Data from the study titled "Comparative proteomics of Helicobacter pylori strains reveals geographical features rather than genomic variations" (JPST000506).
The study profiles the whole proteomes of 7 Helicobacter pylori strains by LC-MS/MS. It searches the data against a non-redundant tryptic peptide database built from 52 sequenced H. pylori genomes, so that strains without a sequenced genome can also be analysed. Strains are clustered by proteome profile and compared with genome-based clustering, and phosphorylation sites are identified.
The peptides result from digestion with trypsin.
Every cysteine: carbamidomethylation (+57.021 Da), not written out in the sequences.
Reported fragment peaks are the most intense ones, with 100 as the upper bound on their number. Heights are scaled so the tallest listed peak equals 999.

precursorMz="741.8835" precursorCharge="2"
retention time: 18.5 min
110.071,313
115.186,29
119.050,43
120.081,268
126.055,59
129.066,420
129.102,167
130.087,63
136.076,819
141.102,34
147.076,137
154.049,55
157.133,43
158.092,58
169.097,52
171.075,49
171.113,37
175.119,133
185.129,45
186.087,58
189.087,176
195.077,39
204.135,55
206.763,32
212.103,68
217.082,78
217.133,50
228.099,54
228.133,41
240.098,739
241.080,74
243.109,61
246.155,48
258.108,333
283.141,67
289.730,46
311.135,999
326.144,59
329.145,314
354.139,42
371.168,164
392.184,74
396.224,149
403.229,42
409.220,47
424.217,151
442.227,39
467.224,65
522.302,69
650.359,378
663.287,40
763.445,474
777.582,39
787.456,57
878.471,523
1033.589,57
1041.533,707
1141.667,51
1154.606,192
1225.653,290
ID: EQALYDLGALYAR (near certain)
Mass error: +0.7 ppm
Explained intensity: 71%
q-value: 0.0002
Observed mass: 1481.752 Da
Fragment assignments: y1 (175.119) | y2 (246.155) | y3 (409.220) | y4 (522.302) | y6 (650.359) | y7 (763.445) | y8 (878.471) | y9 (1041.533) | y10 (1154.606) | y11 (1225.653) | b2 (258.108) | b3 (329.145) | b4 (442.227) | y1-NH3 (158.092) | b2-H2O (240.098) | b2-NH3 (241.080) | b3-H2O (311.135) | b4-H2O (424.217) | int GA (129.066) | int AL-CO (157.133) | int LG (171.113) | int AL (185.129) | int LYD (392.184) | immonium Y (136.076)